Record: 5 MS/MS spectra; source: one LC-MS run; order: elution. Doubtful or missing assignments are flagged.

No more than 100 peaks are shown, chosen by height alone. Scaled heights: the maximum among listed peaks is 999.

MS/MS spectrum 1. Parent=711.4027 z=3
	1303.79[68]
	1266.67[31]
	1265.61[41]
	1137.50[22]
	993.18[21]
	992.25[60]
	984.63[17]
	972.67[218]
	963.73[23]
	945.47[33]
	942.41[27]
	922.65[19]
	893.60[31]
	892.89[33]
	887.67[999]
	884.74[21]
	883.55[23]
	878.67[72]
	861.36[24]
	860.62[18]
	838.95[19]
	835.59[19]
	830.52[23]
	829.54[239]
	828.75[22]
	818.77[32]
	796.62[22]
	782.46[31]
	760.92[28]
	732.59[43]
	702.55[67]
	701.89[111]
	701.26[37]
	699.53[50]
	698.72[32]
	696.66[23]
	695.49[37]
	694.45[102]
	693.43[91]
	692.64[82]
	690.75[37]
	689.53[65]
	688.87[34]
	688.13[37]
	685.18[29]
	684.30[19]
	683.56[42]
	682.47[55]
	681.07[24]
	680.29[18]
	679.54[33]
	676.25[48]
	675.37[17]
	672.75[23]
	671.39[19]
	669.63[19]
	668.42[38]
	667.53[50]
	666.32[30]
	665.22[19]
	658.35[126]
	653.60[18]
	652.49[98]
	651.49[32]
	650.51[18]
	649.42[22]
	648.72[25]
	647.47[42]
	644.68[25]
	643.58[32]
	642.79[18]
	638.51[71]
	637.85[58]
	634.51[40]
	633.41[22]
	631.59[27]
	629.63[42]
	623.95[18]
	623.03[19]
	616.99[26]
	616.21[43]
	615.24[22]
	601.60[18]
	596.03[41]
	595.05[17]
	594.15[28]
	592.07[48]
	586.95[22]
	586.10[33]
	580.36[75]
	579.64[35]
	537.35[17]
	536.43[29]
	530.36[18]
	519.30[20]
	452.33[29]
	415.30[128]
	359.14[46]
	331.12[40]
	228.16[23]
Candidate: STGLPLVLHGGTGIPTAD[Carbamidomethyl]IKK, very low, 30% / STGLPLVLHGGTGIPTADIK[Carbamidomethyl]K, very low, 5%
Assigned peaks (top candidate): y17++ = 887.67, y7+ = 829.54, y19++ = 972.67, y7++ = 415.30, b14++ = 652.49, b14+ = 1303.79, b4+ = 359.14, y6+ = 732.59, b13++ = 596.03, y15++ = 782.46, y7+ 13C = 830.52, b3-H2O+ = 228.16

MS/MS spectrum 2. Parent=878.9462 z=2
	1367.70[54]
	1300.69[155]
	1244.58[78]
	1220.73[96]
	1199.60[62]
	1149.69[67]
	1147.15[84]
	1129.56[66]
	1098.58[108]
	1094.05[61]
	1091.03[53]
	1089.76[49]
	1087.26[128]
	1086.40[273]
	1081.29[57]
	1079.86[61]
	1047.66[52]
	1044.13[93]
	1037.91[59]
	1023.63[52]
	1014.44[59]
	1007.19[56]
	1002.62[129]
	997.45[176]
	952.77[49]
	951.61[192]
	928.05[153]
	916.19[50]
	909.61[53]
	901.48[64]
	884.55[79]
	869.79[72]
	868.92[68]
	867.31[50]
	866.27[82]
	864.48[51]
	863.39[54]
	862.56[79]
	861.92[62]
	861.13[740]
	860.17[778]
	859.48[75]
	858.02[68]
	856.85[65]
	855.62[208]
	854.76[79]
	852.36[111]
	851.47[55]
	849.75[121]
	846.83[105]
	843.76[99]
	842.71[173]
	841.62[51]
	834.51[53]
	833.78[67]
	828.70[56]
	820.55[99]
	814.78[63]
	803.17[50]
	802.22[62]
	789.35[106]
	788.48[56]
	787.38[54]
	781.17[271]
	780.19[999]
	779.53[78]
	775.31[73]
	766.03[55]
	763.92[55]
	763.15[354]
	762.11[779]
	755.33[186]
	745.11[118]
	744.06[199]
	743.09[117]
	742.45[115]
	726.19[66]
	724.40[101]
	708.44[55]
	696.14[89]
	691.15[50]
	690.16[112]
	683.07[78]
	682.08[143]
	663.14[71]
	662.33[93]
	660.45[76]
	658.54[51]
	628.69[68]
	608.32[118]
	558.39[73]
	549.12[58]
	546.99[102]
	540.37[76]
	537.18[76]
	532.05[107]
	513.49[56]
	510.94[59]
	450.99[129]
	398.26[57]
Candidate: [Delta:H(2)C(2)]-LGFITTTLEFAM[Oxidation]QDK, very low, 35%
Assigned peaks: b8-H2O+ = 855.62, y6+ = 755.33, y8+ = 997.45, y11+ = 1300.69, b9+ = 1002.62, y5+ = 608.32, b7-H2O+ = 742.45, y9+ = 1098.58, b11+ = 1220.73, y4+ = 537.18, b5-H2O+ = 540.37, b5+ = 558.39, b10+ = 1149.69, y10+ = 1199.60, b12+ = 1367.70

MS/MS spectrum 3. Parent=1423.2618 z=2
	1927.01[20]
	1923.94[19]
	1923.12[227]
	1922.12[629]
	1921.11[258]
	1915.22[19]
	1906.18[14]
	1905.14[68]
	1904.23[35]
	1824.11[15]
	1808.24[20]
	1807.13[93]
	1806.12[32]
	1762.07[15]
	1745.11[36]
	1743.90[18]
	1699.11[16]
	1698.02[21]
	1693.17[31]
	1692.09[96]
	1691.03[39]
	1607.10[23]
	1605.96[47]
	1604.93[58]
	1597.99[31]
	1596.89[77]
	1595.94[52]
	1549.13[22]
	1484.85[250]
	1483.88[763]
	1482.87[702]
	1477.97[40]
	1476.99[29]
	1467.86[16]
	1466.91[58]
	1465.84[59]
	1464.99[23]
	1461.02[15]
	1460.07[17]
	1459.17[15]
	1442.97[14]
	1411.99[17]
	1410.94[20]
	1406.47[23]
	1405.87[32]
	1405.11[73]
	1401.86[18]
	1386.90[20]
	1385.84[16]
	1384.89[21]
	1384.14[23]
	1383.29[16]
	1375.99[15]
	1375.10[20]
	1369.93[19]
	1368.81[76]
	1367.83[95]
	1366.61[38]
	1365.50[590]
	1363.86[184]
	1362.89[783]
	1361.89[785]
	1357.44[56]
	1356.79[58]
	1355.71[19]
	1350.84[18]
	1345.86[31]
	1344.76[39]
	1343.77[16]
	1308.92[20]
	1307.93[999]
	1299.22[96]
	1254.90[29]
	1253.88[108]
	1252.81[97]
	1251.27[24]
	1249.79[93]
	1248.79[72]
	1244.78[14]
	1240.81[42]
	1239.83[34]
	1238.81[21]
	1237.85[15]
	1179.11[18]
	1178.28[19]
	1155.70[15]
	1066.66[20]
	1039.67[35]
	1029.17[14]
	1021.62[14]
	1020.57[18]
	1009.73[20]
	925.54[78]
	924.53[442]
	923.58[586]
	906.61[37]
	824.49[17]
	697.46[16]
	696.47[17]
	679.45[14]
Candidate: DDLQQIISAVRGADLPIDVQFIN[Deamidated]FR picked at isotope +1, very low, 25% / DDLQQIISAVRGADLPIDVQFINFR picked at isotope +2, very low, 20% / DDLQ[Deamidated]QIISAVRGADLPIDVQFINFR picked at isotope +1, very low, 15% / DDLQQ[Deamidated]IISAVRGADLPIDVQFINFR picked at isotope +1, very low, 15%
Assigned peaks (top candidate): y23++ = 1307.93, b14+ 13C = 1483.88, b14+ = 1482.87, y24++ = 1365.50, b18+ = 1921.11, b13+ = 1367.83, y10+ = 1249.79, b13+ 13C = 1368.81, b14-NH3+ = 1465.84, b14-NH3+ 13C = 1466.91, b15+ = 1595.94, y12+ = 1477.97, y11-H2O+ = 1344.76, y7-H2O+ = 906.61, y8+ = 1039.67, b11+ = 1239.83, b17+ = 1806.12, y22++ = 1251.27, b14-H2O+ = 1464.99, b10-NH3+ = 1066.66

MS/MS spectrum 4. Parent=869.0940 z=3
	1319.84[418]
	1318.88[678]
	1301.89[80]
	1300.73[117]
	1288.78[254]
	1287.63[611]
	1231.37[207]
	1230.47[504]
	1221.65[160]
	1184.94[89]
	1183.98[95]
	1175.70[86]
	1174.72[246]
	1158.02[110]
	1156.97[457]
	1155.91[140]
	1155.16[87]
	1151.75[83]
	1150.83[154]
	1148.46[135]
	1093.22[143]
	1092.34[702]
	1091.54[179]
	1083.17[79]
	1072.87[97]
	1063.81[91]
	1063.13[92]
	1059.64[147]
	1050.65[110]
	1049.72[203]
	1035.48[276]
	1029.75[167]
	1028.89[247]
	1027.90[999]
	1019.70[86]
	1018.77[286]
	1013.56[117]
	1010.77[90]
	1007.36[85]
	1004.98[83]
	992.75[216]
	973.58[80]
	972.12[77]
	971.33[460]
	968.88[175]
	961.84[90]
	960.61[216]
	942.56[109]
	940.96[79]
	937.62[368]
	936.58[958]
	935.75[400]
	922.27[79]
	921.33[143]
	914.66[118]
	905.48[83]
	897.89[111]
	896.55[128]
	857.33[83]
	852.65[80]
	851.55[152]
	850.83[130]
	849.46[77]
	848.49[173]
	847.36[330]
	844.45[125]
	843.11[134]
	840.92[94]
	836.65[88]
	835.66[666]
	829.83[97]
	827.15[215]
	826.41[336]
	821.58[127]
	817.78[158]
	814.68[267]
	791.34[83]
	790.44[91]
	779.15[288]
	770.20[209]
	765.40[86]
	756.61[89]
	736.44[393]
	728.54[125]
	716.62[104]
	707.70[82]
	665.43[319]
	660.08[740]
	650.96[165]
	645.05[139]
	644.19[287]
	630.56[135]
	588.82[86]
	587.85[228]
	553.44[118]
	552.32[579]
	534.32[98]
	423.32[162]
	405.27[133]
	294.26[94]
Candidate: EERMEN[Deamidated]GIVDLPATLAEALEEFK, high, 90%
Precursor mass error: -1.0 ppm | Matched intensity: 58% | Organism: Bacillus subtilis
Assigned peaks: b19++ = 1027.90, y8+ = 936.58, y12++ = 660.08, b20++ = 1092.34, y12+ = 1318.88, b15++ = 835.66, b11+ = 1287.63, y4+ = 552.32, b22++ = 1230.47, b18++ = 971.33, b21++ = 1156.97, y12+ 13C = 1319.84, b17++ = 935.75, y6+ = 736.44, y8+ 13C = 937.62, y22+++ or b15-H2O++ = 826.41, b7+ = 847.36, y5+ = 665.43, b14++ = 779.15, b11+ 13C = 1288.78, b10++ = 587.85, y9+ = 1049.72, y3+ = 423.32, y11+ = 1221.65, y3-H2O+ = 405.27, b13++ = 728.54, y4+ 13C = 553.44, y9+ 13C = 1050.65, y13++ = 716.62, y4-H2O+ = 534.32, y2+ = 294.26, b6+ = 790.44, b20-H2O++ = 1083.17

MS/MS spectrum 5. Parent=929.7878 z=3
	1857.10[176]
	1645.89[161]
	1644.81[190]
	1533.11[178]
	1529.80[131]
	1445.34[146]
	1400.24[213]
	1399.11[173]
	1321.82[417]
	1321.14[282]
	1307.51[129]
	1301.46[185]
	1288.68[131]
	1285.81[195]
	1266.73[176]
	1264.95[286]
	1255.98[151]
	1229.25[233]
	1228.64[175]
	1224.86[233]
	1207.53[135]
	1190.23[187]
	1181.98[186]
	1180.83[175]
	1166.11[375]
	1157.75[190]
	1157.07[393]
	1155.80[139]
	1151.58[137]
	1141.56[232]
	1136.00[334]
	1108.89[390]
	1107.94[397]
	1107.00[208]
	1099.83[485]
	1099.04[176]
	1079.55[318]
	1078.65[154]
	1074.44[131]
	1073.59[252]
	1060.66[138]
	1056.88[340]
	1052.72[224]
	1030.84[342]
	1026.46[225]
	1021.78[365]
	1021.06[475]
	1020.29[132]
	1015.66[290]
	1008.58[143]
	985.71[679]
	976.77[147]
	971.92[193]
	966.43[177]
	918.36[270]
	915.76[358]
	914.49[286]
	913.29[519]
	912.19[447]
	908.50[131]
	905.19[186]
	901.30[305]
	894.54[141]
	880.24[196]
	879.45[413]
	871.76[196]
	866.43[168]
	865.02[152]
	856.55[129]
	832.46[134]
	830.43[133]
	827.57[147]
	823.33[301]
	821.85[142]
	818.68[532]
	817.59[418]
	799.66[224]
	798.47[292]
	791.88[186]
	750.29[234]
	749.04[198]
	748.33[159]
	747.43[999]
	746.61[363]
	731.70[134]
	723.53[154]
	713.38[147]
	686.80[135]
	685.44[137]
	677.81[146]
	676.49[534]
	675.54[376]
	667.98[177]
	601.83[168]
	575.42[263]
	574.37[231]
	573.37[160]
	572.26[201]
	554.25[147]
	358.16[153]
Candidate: EEVVDPEDIDM[Oxidation]LQDLVLAATN[Deamidated]EALK, high, 85%
Precursor mass error: -0.1 ppm | Matched intensity: 37% | Organism: Bacillus subtilis
Assigned peaks: y7+ = 747.43, b17++ = 985.71, y6+ = 676.49, y8+ = 818.68, b8+ = 913.29, b18++ = 1021.06, b15++ = 879.45, y21++ = 1166.11, y10+ = 1030.84, b19++ = 1056.88, b14++ = 823.33, b7+ = 798.47, b8+ 13C = 914.49, b23++ = 1264.95, y5+ = 575.42, b22++ = 1229.25, b10+ = 1141.56, b9+ = 1026.46, b5+ = 572.26, b14+ = 1644.81, b16+ or y17-H2O+ = 1857.10, b14+ 13C = 1645.89, y7+ 13C = 748.33, b3+ = 358.16, b17-H2O++ = 976.77, b9-H2O+ = 1008.58, b21-H2O++ = 1155.80, b11+ = 1288.68, b13+ = 1529.80

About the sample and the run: Sample origin: Bacillus subtilis subsp. subtilis str. 168. Conditions of this sample: strain: 168 trp+; material: cells (intracellular proteins); extract: Lys-C digest; method: LTQ Orbitrap Elite, CID. Peptide fragmentation: CID. The fragment scans are low resolution (about ±0.5 m/z).